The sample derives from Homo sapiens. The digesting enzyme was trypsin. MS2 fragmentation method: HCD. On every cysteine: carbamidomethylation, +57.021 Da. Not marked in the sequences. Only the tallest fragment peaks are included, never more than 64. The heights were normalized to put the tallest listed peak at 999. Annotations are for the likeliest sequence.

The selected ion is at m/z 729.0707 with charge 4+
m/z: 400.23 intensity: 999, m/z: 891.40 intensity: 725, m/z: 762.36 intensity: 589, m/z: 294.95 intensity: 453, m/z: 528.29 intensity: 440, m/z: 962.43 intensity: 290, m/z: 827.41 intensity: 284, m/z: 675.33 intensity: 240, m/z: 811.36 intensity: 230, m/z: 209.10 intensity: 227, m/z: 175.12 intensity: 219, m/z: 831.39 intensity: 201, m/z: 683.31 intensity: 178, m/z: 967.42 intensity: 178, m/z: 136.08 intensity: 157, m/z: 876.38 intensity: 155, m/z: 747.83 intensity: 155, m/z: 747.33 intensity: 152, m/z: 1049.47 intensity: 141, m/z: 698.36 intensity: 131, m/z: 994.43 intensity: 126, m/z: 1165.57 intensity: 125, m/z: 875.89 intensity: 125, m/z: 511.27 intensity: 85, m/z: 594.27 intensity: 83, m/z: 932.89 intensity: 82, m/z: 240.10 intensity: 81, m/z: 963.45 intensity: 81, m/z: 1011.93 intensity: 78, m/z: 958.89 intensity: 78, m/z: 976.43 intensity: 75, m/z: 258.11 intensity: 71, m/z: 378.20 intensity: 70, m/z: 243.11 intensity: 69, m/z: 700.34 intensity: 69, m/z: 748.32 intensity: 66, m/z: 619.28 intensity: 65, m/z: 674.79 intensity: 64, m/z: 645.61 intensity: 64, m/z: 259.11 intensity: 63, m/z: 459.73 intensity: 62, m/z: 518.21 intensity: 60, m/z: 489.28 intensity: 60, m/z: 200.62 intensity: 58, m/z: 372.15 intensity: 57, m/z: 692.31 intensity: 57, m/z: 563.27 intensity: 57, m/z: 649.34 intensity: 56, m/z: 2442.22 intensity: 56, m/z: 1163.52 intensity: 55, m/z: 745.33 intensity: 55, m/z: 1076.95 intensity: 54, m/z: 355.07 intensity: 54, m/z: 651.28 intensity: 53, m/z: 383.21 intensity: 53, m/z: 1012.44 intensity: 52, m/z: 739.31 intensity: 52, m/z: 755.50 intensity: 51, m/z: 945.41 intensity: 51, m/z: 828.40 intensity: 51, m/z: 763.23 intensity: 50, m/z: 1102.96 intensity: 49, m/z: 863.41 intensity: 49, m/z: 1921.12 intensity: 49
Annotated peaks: {"imm(Y)": 136.08, "y1+": 175.12, "y3++": 200.62, "b2+": 209.10, "int(QE-H2O)": 240.10, "int(NQ)": 243.11, "int(QE)": 258.11, "int(NQE)": 372.15, "y3-NH3+": 383.21, "y3+": 400.23, "y4-NH3+": 511.27, "y4+": 528.29, "b16+++": 651.28, "b11-NH3++": 674.79, "y5+": 675.33, "b11++": 683.31, "y6-CH4SO+": 698.36, "b6+": 700.34, "y6-NH3+": 745.33, "b12++": 747.33, "b12++ 13C": 747.83, "y6+": 762.36, "b13++": 811.36, "y7-CH4SO+": 827.41, "b7+": 831.39, "b14++": 875.89, "y7+": 891.40, "b15++": 932.89, "y8-NH3+": 945.41, "y8+": 962.43, "b16-H2O++": 967.42, "b16++": 976.43, "b8+": 994.43, "b17++": 1011.93, "y9+": 1049.47, "y10+": 1163.52}
Top hit: AHKDTFMYNQEQQENSAESM(+15.99)QPQR
P(correct): 99%
Mods: oxidation on M20
Molecular formula: C119H181N37O45S2
Precursor mass error: +2.9 ppm
Protein match: Nuclear receptor subfamily 1 group D member 2 (NR1D2, Q14995)
Protein positions: 260-283
Precursor neutral mass: 2912.254 Da